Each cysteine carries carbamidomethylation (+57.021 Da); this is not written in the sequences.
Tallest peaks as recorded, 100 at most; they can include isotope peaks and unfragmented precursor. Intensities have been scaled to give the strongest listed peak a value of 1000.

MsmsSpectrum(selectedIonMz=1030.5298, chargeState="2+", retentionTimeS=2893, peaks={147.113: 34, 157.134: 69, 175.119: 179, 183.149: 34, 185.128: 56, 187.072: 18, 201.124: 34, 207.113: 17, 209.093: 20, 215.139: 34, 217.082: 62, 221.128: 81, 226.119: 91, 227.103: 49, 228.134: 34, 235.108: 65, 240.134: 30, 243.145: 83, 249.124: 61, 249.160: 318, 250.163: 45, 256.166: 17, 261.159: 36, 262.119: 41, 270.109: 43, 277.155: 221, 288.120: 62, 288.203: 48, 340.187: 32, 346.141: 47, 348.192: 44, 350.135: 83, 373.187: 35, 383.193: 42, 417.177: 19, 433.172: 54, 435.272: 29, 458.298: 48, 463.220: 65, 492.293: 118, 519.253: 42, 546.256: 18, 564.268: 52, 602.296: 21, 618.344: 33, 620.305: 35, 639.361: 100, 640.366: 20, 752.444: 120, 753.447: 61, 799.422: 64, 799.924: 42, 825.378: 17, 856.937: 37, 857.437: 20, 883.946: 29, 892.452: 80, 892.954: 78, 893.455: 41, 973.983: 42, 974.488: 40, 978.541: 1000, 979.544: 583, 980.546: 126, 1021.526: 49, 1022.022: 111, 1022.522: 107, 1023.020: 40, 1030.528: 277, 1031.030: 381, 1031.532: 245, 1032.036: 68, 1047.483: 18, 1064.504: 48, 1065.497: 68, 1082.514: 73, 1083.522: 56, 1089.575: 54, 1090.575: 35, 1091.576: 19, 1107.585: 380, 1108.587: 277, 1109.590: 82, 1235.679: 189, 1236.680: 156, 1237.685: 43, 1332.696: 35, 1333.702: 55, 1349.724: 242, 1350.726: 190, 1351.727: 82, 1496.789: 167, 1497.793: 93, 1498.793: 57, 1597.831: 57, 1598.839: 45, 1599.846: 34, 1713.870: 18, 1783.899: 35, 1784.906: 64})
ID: LYADTFNKEPELFGFIR, 99%
Precursor error: +1.7 ppm
Cleavages seen: 15 of 16
From protein: Protein HflC (hflC, B6EMQ4)
Position in protein: 243-259
Taxon: Aliivibrio salmonicida
Observed mass: 2059.045 Da
Peak labels: {"175.119": "y1", "288.203": "y2", "435.272": "y3", "492.293": "y4", "639.361": "y5", "752.444": "y6", "978.541": "y8", "1107.585": "y9", "1235.679": "y10", "618.344": "y10^2", "1349.724": "y11", "1496.789": "y12", "1597.831": "y13", "799.422": "y13^2", "856.937": "y14^2", "1783.899": "y15", "892.452": "y15^2", "973.983": "y16^2", "277.155": "b2", "348.192": "b3", "463.220": "b4", "564.268": "b5", "825.378": "b7", "1082.514": "b9", "1089.575": "y9-H2O", "1332.696": "y11-NH3", "883.946": "y15-NH3^2", "546.256": "b5-H2O", "1064.504": "b9-H2O", "1065.497": "b9-NH3", "249.160": "a2", "1021.526": "precursor-H2O^2", "1022.022": "precursor-NH3^2", "1030.528": "precursor^2", "187.072": "internal AD", "207.113": "internal YA-CO", "209.093": "internal EP-H2O", "217.082": "internal DT", "221.128": "internal TF-CO", "227.103": "internal EP", "235.108": "internal YA", "243.145": "internal NK", "249.124": "internal TF", "261.159": "internal LF", "262.119": "internal FN", "270.109": "internal ADT-H2O", "288.120": "internal ADT", "340.187": "internal PEL", "350.135": "internal YAD", "519.253": "internal FNKE", "250.163": "a2 iso1", "640.366": "y5 iso1", "753.447": "y6 iso1", "799.924": "y13^2 iso1", "857.437": "y14^2 iso1", "892.954": "y15^2 iso1", "893.455": "y15^2 iso2", "974.488": "y16^2 iso1", "979.544": "y8 iso1", "980.546": "y8 iso2", "1022.522": "precursor-NH3^2 iso1", "1023.020": "precursor-NH3^2 iso2", "1031.030": "precursor^2 iso1", "1031.532": "precursor^2 iso2", "1032.036": "precursor^2 iso3", "1083.522": "b9 iso1", "1090.575": "y9-H2O iso1", "1091.576": "y9-H2O iso2", "1108.587": "y9 iso1", "1109.590": "y9 iso2", "1236.680": "y10 iso1", "1237.685": "y10 iso2", "1333.702": "y11-NH3 iso1", "1350.726": "y11 iso1", "1351.727": "y11 iso2", "1497.793": "y12 iso1", "1498.793": "y12 iso2", "1598.839": "y13 iso1", "1599.846": "y13 iso2", "1784.906": "y15 iso1"}

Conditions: This one is from Aliivibrio salmonicida LFI1238. Recorded for this sample: strain: LFI1238; medium: minimal medium with 1% beta-chitin as sole carbon source; time: mid-exponential phase. Proteins were digested with trypsin. Run on Q Exactive, fragmented with HCD.